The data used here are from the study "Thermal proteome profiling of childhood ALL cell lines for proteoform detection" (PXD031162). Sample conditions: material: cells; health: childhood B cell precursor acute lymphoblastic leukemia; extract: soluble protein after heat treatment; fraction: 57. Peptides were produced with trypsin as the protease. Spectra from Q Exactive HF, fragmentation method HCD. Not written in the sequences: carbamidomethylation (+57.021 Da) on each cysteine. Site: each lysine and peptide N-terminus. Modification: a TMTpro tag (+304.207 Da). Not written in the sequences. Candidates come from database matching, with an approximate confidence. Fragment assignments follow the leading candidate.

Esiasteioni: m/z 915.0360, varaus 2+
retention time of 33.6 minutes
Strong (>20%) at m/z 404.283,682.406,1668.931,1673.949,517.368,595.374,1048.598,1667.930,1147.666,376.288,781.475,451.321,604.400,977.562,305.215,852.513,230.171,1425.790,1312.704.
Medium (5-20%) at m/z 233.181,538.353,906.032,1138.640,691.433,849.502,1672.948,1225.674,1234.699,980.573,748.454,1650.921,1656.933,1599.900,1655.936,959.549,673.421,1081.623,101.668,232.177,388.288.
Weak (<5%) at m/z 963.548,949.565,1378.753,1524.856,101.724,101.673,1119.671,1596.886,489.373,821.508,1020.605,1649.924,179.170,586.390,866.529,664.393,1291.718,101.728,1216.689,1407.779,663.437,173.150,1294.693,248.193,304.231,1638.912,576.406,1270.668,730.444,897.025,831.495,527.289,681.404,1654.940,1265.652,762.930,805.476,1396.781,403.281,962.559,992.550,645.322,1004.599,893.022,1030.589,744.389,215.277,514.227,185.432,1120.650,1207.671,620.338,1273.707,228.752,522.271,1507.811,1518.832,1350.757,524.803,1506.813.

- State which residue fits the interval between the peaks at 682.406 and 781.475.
  Gap 99.069: valine (V), residue mass 99.068.

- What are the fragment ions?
  451.321: y1, 538.353: y2, 595.374: y3, 682.406: y4, 781.475: y5, 852.513: y6, 980.573: y7, 1081.623: y8, 1138.640: y9, 1225.674: y10, 1312.704: y11, 1425.790: y12, 404.283: b1, 517.368: b2, 604.400: b3, 691.433: b4, 748.454: b5, 849.502: b6, 977.562: b7, 1048.598: b8, 1147.666: b9, 1234.699: b10, 1291.718: b11, 1378.753: b12, 664.393: y4-H2O, 962.559: y7-H2O, 963.548: y7-NH3, 1207.671: y10-H2O, 1294.693: y11-H2O, 1407.779: y12-H2O, 586.390: b3-H2O, 673.421: b4-H2O, 730.444: b5-H2O, 831.495: b6-H2O, 959.549: b7-H2O, 1030.589: b8-H2O, 1216.689: b10-H2O, 1273.707: b11-H2O, 376.288: a1, 489.373: a2, 576.406: a3, 663.437: a4, 821.508: a6, 949.565: a7, 1020.605: a8, 1119.671: a9, 1350.757: a12, 906.032: precursor-H2O^2, 305.215: cleaved tag

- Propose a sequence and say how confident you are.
  VLSSGTQAVSGSK
Est. probability: 0.99

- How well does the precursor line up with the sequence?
  Error +1.3 ppm vs. calculated m/z 915.0348.

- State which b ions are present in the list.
  b1, b2, b3, b4, b5, b6, b7, b8, b9, b10, b11 and b12.

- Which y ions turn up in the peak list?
  y1, y2, y3, y4, y5, y6, y7, y8, y9, y10, y11 and y12.